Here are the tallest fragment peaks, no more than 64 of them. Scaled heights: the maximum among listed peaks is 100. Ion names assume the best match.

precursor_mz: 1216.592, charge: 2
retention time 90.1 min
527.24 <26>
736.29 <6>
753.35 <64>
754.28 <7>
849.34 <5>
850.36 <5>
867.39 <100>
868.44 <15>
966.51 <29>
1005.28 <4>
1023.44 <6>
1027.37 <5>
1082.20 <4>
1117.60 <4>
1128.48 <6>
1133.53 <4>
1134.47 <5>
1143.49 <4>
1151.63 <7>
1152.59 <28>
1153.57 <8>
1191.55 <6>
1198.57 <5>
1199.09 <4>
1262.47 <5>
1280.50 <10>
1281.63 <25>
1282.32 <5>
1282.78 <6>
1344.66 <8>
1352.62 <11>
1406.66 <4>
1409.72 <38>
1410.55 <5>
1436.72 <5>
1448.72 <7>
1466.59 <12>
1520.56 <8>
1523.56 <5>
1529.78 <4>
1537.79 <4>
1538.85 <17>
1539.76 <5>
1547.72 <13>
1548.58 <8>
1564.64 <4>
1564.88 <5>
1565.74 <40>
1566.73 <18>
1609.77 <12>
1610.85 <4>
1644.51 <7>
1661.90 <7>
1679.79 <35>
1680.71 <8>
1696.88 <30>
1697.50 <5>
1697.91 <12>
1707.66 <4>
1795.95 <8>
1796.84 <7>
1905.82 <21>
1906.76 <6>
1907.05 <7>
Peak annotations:
ion	m/z
y5	527.24
b7	736.29
y7	753.35
y7 13C	754.28
y8-NH3	850.36
y8	867.39
y8 13C	868.44
y9	966.51
b10	1023.44
b12-H2O	1133.53
b12	1151.63
y10	1152.59
y10 13C	1153.57
b13-H2O	1262.47
b13	1280.50
y11	1281.63
y12	1352.62
y13	1409.72
y13 13C	1410.55
b14-H2O	1448.72
b14	1466.59
a15	1537.79
y14	1538.85
y14 13C	1539.76
b15-H2O	1547.72
b15-H2O 13C	1548.58
b15	1565.74
b15 13C	1566.73
y15	1609.77
y15 13C	1610.85
b16	1679.79
b16 13C	1680.71
y16	1696.88
y17	1795.95
y17 13C	1796.84
b18	1905.82
b18 13C	1906.76
Hits:
1. SSSDLFVSAEGAEWVNPEPGVVR: 99%
Modified residues: none | Molecular formula: C107H162N28O37 | Bonds covered: 12 of 22 | Residues whose order the peaks leave open: S1-F6, P17-E18, P19-R23

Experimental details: The material is from Rhizobium cf. leguminosarum. The study examines how Rhizobium leguminosarum metabolises sulfoquinovose by comparing whole-cell proteomes of cultures grown with and without sulfoquinovose. Five biological replicates per growth condition were analysed by label-free quantification. Proteins were cut into peptides with trypsin. Instrument = LTQ Orbitrap Elite; fragmentation = CID. The fragment scans are low resolution (about ±0.5 m/z).